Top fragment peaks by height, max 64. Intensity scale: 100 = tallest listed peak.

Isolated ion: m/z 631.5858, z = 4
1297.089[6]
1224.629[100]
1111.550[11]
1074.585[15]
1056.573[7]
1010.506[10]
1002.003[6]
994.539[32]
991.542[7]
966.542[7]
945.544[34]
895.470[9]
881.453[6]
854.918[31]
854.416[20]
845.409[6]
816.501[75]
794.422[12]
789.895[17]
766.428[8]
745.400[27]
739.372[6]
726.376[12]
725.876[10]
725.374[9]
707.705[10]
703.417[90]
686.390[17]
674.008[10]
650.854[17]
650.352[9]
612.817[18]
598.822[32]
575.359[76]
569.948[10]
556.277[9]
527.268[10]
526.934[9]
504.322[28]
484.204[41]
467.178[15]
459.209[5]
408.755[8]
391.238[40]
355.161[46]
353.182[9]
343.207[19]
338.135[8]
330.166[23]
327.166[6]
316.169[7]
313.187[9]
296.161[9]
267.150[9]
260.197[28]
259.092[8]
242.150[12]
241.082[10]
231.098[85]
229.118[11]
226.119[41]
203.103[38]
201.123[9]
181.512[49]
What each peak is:
1224.629: b11
703.417: y6
231.098: b2
575.359: y5
816.501: y7
355.161: internal PQE
226.119: internal PQ
484.204: internal PQEE
391.238: y3
203.103: a2
945.544: y8
854.918: b15++ isotope
504.322: y4
260.197: y2
330.166: b3
854.416: b15++
612.817: b11++
686.390: y6-NH3
789.895: b14++
1074.585: y9
242.150: internal LQ
726.376: b13++ 2nd isotope
1111.550: b10
229.118: internal EV
725.876: b13++ isotope
1010.506: b18++
241.082: internal EE-H2O
313.187: internal LQA
650.352: y11++
556.277: b10++
201.123: internal EV-CO
725.374: b13++
408.755: y7++
259.092: internal EE
316.169: internal ALM
1056.573: y9-H2O
845.409: b15-H2O++
459.209: b4
Best candidate: TEVETMLLHGLPQEELQALMLK
Confidence: very strong
Close rivals: none
Modifications: none; Share of listed intensity explained: 75%; Bonds covered: 13 of 21

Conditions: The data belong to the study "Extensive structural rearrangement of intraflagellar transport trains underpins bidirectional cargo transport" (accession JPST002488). Sample organism: Chlamydomonas reinhardtii. Conditions of this sample: strain: CC-4422 (dhc1b-3, mt+); genotype: dhc1b-3 temperature-sensitive dynein-2 heavy chain mutant; material: cilia; treatment: 34 °C for 10 hours, in situ DSSO cross-linking; medium: Tris-acetate-phosphate (TAP); extract: DSSO cross-linked peptides, size exclusion chromatography fraction; fraction: SEC A4. enzyme=trypsin. Spectra from Orbitrap Eclipse.